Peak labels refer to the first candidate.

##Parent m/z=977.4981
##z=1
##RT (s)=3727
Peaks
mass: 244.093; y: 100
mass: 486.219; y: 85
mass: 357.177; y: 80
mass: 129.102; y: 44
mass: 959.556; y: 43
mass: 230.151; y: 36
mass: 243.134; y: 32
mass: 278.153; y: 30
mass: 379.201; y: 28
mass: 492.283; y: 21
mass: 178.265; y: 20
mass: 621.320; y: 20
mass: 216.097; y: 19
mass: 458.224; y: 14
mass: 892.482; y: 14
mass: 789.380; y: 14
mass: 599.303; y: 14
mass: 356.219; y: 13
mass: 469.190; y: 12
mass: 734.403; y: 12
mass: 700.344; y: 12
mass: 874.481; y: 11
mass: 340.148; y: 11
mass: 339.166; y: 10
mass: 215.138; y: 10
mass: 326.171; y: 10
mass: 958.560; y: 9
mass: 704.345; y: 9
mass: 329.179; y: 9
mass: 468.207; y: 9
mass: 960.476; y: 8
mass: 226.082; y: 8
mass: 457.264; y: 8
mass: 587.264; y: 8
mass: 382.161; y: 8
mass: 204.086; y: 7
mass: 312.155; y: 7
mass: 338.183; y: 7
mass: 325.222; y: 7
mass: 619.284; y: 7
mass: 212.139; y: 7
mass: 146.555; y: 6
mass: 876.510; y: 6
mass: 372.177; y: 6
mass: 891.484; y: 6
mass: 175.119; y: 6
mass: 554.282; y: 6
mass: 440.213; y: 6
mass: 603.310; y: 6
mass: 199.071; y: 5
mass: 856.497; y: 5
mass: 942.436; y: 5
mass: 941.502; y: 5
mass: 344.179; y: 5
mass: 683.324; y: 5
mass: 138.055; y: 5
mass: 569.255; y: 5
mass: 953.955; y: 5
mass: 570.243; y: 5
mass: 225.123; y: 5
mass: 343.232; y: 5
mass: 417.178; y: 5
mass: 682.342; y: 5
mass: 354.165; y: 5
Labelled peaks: 278.153 (y2), 379.201 (y3), 492.283 (y4), 734.403 (y6), 244.093 (b2), 357.177 (b3), 486.219 (b4), 599.303 (b5), 700.344 (b6), 603.310 (y5-H2O), 468.207 (b4-H2O), 469.190 (b4-NH3), 682.342 (b6-H2O), 683.324 (b6-NH3), 216.097 (a2), 329.179 (a3), 458.224 (a4), 960.476 (prec-NH3), 212.139 (internal TK-H2O), 215.138 (internal LT), 225.123 (internal EL-H2O), 230.151 (internal TK), 243.134 (internal EL), 325.222 (internal LTK-H2O), 326.171 (internal ELT-H2O), 343.232 (internal LTK), 344.179 (internal ELT), 354.165 (internal ELE-H2O), 356.219 (internal LEL), 372.177 (internal ELE), 457.264 (internal LELT)
Top hit: NELELTKM, 99%
Modified residues: none
Molecular formula: C41H72N10O15S
Intensity explained: 64%
Bonds covered: 5 of 7
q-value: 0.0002
Protein match: Centromere protein F (CENPF, P49454)
Location: 2595-2602
Protein's organism: Homo sapiens
Precursor neutral mass: 976.491 Da
Residues whose order the peaks leave open: N1-E2, K7-M8

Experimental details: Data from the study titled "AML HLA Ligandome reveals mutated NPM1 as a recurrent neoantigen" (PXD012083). The material is from Homo sapiens. Conditions of this sample: clinical group: acute myeloid leukemia; extract: HLA-bound peptides (immunoprecipitation). Peptides analyzed as is, no protease digest. Fragmentation was done with HCD.